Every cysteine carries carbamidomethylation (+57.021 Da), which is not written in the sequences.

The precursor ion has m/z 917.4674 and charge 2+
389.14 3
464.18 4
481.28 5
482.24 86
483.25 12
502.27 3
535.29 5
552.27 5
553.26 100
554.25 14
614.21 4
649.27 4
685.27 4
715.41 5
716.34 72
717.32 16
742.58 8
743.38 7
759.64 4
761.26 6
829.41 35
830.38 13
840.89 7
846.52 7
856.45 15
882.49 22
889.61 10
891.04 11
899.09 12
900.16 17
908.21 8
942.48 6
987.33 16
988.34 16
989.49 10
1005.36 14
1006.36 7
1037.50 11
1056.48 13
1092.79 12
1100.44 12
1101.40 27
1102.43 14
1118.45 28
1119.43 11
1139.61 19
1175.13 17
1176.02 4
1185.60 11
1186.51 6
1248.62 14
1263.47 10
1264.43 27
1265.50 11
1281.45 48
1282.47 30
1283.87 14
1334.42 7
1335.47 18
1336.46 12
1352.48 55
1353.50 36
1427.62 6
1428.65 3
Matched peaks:
482.24	y_4
553.26	y_5 +A
716.34	y_6 +Y
829.41	y_7 +L
942.48	y_8 +L
1056.48	y_9 +N
1185.60	y_10 +E
1427.62	y_12 +LE
649.27	b_5
1005.36	b_8 +ENL
1118.45	b_9 +L
1281.45	b_10 +Y
1352.48	b_11 +A
464.18	y_4-H2O
535.29	y_5-H2O
389.14	b_3-H2O
502.27	b_4-H2O
761.26	b_6-NH3
987.33	b_8-H2O
1100.44	b_9-H2O
1101.40	b_9-NH3
1263.47	b_10-H2O
1264.43	b_10-NH3
1334.42	b_11-H2O
1335.47	b_11-NH3
908.21	precursor-H2O++
483.25	y_4 13C
554.25	y_5 13C
717.32	y_6 13C
830.38	y_7 13C
1006.36	b_8 13C
1102.43	b_9-NH3 13C
1119.43	b_9 13C
1186.51	y_10 13C
1265.50	b_10-NH3 13C
1282.47	b_10 13C
1336.46	b_11-NH3 13C
1353.50	b_11 13C
1428.65	y_12 13C
Suggested sequence: ENYLEENLLYAPSLR(+10)
Certainty: 0.99
Modified residues: a heavy SILAC label on R15
Monoisotopic mass: 1832.9184 Da
Mass error: +1.0 ppm
Bond coverage: 8 of 14
Protein match: ATP-dependent RNA helicase DHX30 (DHX30, Q7L2E3)
Protein positions: 959-973
Protein's organism: Homo sapiens
Precursor neutral mass: 1832.920 Da
Residues whose order the peaks leave open: E1-Y3, L4-E5, P12-R15

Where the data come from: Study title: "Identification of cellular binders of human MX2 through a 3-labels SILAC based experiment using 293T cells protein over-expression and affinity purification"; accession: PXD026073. Sample from Homo sapiens. Experimental condition: strain: 293T; material: cell lysate; extract: streptavidin affinity purification. Enzyme: trypsin. Instrument of acquisition: LTQ Orbitrap Velos. Fragment masses are of low resolution, good to about 0.5 m/z.